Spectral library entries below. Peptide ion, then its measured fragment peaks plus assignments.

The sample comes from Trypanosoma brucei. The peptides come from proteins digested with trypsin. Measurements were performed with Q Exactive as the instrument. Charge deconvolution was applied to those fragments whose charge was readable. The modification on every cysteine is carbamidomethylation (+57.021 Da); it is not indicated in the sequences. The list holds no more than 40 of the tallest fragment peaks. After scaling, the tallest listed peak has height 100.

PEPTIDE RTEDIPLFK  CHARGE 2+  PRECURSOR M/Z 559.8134
m/z 101.072 I 9
m/z 102.055 I 9 (immonium E)
m/z 110.072 I 36
m/z 120.081 I 100 (immonium F)
m/z 129.066 I 5
m/z 129.103 I 57 (y1-H2O)
m/z 130.086 I 24 (y1-NH3)
m/z 136.076 I 62
m/z 147.113 I 46 (y1)
m/z 157.133 I 8
m/z 175.119 I 19
m/z 185.166 I 6
m/z 201.124 I 5
m/z 211.144 I 5 (IP internal)
m/z 215.138 I 8
m/z 219.150 I 16
m/z 223.155 I 6
m/z 235.144 I 7
m/z 249.123 I 7
m/z 249.160 I 23
m/z 251.151 I 5
m/z 277.118 I 6
m/z 277.155 I 6 (y2-NH3)
m/z 294.183 I 28 (y2)
m/z 359.240 I 5
m/z 488.284 I 9
m/z 502.226 I 43 (b4)
m/z 504.314 I 6 (y4)
m/z 545.303 I 6
m/z 548.283 I 6
m/z 615.311 I 51 (b5)
m/z 651.346 I 47
m/z 729.423 I 7
m/z 797.451 I 25 (a7)
m/z 825.449 I 50 (b7)
m/z 868.473 I 5
m/z 944.525 I 9 (a8)
m/z 945.517 I 5
m/z 972.516 I 14 (b8)
m/z 1118.626 I 75 (precursor)
Reliability: confident

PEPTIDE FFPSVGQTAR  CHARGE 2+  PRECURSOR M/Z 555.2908
m/z 101.071 I 8 (immonium Q)
m/z 110.072 I 17
m/z 120.081 I 66 (immonium F)
m/z 129.103 I 39
m/z 130.087 I 9
m/z 136.076 I 22
m/z 147.113 I 13
m/z 173.129 I 18
m/z 175.119 I 20 (y1)
m/z 185.092 I 9
m/z 185.165 I 39
m/z 201.124 I 12
m/z 203.121 I 11
m/z 213.160 I 15
m/z 221.129 I 84
m/z 249.123 I 37
m/z 267.149 I 25 (a2)
m/z 272.172 I 8
m/z 288.138 I 10
m/z 506.717 I 8
m/z 507.209 I 9
m/z 532.286 I 18 (y5)
m/z 549.279 I 15
m/z 631.357 I 14 (y6)
m/z 664.305 I 13
m/z 702.405 I 50
m/z 718.386 I 20 (y7)
m/z 778.345 I 27
m/z 801.483 I 8
m/z 815.438 I 100 (y8)
m/z 915.398 I 13
m/z 915.406 I 16
m/z 1030.438 I 35
m/z 1107.578 I 43
m/z 1168.512 I 11
m/z 1186.525 I 21
m/z 1291.583 I 9
m/z 1299.556 I 10
m/z 1317.562 I 19
m/z 1415.646 I 14
Reliability: confident

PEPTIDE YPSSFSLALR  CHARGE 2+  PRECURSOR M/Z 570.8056
m/z 101.071 I 12
m/z 102.055 I 8
m/z 110.072 I 12
m/z 120.081 I 45 (immonium F)
m/z 129.102 I 37
m/z 130.086 I 5
m/z 136.076 I 92 (immonium Y)
m/z 147.113 I 17
m/z 157.097 I 16 (PS-CO internal)
m/z 157.133 I 20 (LA-CO internal)
m/z 159.092 I 13
m/z 159.113 I 6
m/z 173.129 I 10 (SL-CO internal)
m/z 175.119 I 35 (y1)
m/z 185.093 I 14 (PS internal)
m/z 185.129 I 7 (LA internal)
m/z 185.165 I 14
m/z 187.144 I 14
m/z 199.181 I 10
m/z 201.124 I 11 (SL internal)
m/z 226.117 I 6
m/z 227.104 I 6
m/z 233.129 I 16 (a2)
m/z 244.165 I 14
m/z 251.102 I 11
m/z 254.114 I 5 (PSS-H2O internal)
m/z 261.124 I 8 (b2)
m/z 272.125 I 6 (PSS internal)
m/z 274.119 I 5
m/z 388.224 I 5 (y7-H2O++)
m/z 428.249 I 18
m/z 432.257 I 6
m/z 559.353 I 15 (y5)
m/z 706.422 I 15 (y6)
m/z 749.415 I 5
m/z 760.378 I 7
m/z 793.456 I 43 (y7)
m/z 857.427 I 42
m/z 880.488 I 100 (y8)
m/z 977.538 I 64 (y9)
Reliability: confident

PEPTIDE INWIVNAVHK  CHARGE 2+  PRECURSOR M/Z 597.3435
m/z 102.055 I 24
m/z 110.072 I 57 (immonium H)
m/z 120.081 I 37
m/z 129.103 I 43 (y1-H2O)
m/z 136.076 I 63
m/z 147.113 I 26 (y1)
m/z 159.092 I 63 (immonium W)
m/z 175.119 I 42
m/z 183.113 I 30
m/z 187.072 I 29
m/z 200.140 I 77 (a2)
m/z 211.108 I 18 (b2-NH3)
m/z 228.134 I 100 (b2)
m/z 237.135 I 22 (VH internal)
m/z 240.146 I 66
m/z 249.160 I 18
m/z 266.162 I 19 (y2-H2O)
m/z 272.176 I 26
m/z 273.135 I 18
m/z 284.172 I 51 (y2)
m/z 327.203 I 18 (IVN internal)
m/z 345.225 I 38
m/z 355.172 I 25
m/z 395.203 I 28
m/z 414.214 I 43 (b3)
m/z 510.229 I 32
m/z 518.235 I 36
m/z 568.322 I 34 (y5)
m/z 588.312 I 44
m/z 609.298 I 18
m/z 667.389 I 99 (y6)
m/z 740.369 I 51
m/z 780.474 I 72 (y7)
m/z 864.426 I 22
m/z 865.428 I 65
m/z 878.439 I 33
m/z 918.480 I 30
m/z 964.495 I 64
m/z 966.552 I 65 (y8)
m/z 1192.665 I 21
Reliability: confident